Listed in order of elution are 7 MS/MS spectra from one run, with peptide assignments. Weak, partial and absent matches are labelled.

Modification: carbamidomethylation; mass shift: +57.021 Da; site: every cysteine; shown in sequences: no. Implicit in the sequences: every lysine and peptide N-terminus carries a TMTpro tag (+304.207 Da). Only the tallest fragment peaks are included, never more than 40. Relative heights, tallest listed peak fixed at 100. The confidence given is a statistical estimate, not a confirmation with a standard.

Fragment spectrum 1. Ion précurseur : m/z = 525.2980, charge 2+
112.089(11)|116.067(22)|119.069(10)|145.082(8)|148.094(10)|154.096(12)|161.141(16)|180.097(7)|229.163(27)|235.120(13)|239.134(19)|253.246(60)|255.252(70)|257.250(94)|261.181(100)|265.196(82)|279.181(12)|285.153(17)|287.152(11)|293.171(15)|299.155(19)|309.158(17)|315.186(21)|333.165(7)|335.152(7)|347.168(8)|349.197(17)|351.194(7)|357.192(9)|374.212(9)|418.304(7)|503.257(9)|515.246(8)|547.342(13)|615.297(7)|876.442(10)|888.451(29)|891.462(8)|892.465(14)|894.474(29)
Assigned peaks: 374.21 -> y4, 503.26 -> y5 +E, 418.30 -> b1 +L, 547.34 -> b2 +E, 357.19 -> y4-NH3
Match: LEEAAGR, probability 70%; IEEAAGR, probability 20%
These differ only by I and L, which have the same mass.

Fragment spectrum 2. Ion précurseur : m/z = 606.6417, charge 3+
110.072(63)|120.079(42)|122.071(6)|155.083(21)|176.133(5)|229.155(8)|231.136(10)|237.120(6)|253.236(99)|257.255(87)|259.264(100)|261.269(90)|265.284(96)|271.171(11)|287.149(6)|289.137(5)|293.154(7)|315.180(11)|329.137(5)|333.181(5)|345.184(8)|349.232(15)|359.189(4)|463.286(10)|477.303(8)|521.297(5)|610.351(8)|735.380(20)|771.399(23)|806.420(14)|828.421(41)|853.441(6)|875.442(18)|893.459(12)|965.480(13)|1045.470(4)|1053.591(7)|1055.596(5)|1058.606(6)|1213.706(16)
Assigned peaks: 771.40 -> y6, 828.42 -> y7 +G, 965.48 -> y8 +H, 463.29 -> b2 +AS, 610.35 -> b3 +F, 853.44 -> b5 +QD, 110.07 -> Imm-H, 120.08 -> Imm-F
Match: ASFQDHGPEEQLR, probability 90%
Share of listed intensity explained: 22%
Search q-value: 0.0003
Stretches of unproven order: A1-S2, Q4-D5, P8-R13

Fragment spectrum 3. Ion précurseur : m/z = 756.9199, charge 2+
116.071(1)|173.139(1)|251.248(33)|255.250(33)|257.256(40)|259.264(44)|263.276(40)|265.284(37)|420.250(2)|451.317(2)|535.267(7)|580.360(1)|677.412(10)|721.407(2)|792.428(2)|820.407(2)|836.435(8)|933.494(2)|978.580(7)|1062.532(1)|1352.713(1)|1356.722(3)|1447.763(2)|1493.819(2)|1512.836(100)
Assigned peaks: 451.32 -> y1 +K, 580.36 -> y2 +E, 677.41 -> y3 +P, 792.43 -> y4 +D, 721.41 -> b4, 836.44 -> b5 +D, 933.49 -> b6 +P, 1062.53 -> b7 +E, 1512.84 -> parent
Match: SSLEDPEK, probability 80%; DDPSTIEK, probability 10%
More than one sequence is compatible with the scan.

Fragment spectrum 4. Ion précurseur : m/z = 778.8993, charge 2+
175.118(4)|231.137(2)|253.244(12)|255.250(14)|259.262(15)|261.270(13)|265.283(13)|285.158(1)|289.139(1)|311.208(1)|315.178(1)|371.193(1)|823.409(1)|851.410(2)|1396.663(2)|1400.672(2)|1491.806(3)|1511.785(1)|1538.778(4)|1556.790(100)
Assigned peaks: 175.12 -> y1 +R, 851.41 -> b5, 823.41 -> a5, 1556.79 -> parent
Match: SSNEEVTSMIR, probability 60%; anything else, probability 40%

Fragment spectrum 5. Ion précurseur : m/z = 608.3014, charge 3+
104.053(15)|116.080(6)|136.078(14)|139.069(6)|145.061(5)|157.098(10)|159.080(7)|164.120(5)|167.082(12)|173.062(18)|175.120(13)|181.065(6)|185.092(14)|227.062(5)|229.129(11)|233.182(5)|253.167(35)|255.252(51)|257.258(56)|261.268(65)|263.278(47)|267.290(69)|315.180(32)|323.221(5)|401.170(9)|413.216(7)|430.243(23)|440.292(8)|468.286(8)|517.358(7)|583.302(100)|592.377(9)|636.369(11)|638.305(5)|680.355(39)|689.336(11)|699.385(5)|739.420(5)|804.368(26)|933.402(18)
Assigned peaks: 175.12 -> y1 +R, 430.24 -> y4 +PSA, 689.34 -> y7 +GAM, 804.37 -> y8 +D, 933.40 -> y9 +E, 468.29 -> b1 +Y, 583.30 -> b2 +D, 680.36 -> b3 +P, 229.13 -> y2-NH3, 315.18 -> y3-H2O, 413.22 -> y4-NH3, 104.05 -> Imm-M, 136.08 -> Imm-Y
Match: YDPPLEDGAMPSAR, probability 99%
Share of listed intensity explained: 40%
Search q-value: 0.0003
Stretches of unproven order: P4-L5, G8-M10, P11-A13

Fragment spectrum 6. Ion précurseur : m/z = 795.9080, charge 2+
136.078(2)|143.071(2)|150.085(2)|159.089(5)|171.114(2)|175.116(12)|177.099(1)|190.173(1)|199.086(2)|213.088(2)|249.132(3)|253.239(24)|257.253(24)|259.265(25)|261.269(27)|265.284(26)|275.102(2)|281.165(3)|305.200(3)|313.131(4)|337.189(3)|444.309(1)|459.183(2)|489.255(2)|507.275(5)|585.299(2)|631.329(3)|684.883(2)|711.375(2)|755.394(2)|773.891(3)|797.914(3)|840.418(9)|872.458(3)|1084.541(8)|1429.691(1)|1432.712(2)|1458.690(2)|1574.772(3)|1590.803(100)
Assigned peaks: 175.12 -> y1 +R, 872.46 -> y7, 1084.54 -> y9 +PD, 507.28 -> b2 +SD, 489.26 -> b2-H2O, 1590.80 -> parent, 159.09 -> Imm-W
Match: SDPDLETPWAR, probability 90%
Share of listed intensity explained: 41%
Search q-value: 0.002
Stretches of unproven order: S1-D2, P3-D4, L5-A10

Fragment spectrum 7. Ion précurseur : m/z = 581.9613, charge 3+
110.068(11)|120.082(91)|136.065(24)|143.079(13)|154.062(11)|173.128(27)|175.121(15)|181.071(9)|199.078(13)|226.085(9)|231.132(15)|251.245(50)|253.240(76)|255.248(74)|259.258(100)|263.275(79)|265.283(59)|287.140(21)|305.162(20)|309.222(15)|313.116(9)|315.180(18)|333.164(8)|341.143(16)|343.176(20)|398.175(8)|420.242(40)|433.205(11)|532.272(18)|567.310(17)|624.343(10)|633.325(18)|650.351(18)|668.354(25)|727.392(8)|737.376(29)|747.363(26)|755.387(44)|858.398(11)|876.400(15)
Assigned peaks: 175.12 -> y1 +R, 433.21 -> y3 +EE, 532.27 -> y4 +V, 633.33 -> y5 +T, 747.36 -> y6 +N, 876.40 -> y7 +E, 420.24 -> b1 +D, 567.31 -> b2 +F, 668.35 -> b3 +T, 755.39 -> b4 +S, 287.14 -> y2-NH3, 858.40 -> y7-H2O, 650.35 -> b3-H2O, 737.38 -> b4-H2O, 727.39 -> a4, 120.08 -> Imm-F
Match: DFTSLENTVEER, probability 99%
Share of listed intensity explained: 37%
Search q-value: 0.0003
Taxon: Cricetulus griseus
Stretches of unproven order: none

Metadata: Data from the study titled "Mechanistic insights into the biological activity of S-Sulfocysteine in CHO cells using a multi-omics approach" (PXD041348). The sample was taken from Cricetulus griseus. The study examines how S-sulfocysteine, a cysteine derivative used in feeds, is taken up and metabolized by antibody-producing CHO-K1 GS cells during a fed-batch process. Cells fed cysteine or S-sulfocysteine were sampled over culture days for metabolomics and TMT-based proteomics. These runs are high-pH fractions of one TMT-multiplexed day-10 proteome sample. Protease: trypsin. Analysis was carried out on timsTOF Pro.